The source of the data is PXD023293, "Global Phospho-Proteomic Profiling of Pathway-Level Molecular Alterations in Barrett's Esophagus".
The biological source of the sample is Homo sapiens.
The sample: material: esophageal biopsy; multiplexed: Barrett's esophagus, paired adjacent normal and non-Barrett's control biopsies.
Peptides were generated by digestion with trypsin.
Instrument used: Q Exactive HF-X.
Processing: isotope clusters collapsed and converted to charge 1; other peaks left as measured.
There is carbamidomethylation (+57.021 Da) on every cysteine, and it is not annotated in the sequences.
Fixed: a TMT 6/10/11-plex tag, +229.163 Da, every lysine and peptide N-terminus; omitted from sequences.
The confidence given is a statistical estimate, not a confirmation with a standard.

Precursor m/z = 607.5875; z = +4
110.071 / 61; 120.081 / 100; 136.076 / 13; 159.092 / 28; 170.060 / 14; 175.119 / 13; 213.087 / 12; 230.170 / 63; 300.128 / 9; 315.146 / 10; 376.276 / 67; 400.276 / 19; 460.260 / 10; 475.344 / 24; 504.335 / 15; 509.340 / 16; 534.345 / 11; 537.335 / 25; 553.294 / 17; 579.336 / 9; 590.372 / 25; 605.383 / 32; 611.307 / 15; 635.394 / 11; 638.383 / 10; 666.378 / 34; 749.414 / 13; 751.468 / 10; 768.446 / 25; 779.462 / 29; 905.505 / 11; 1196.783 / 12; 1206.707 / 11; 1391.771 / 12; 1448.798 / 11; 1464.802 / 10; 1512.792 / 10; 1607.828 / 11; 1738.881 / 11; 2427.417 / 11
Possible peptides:
* FSM(+15.99)PGFKGEGPEVDVK (90%)
Modifications: oxidation on M3 | Theoretical neutral mass: 2426.3124 Da | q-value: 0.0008 | Species: Homo sapiens | Order not shown by the fragments: F1-M3, P4-G10, P11-E12
Ions assigned: 120.081 = imm(F) | 376.276 = y1 | 230.170 = tag ion | 590.372 = y3 | 475.344 = y2 | 611.307 = b3 | 1391.771 = b9-CH4SO | 1448.798 = b10-CH4SO | 1738.881 = b12 | 1512.792 = b10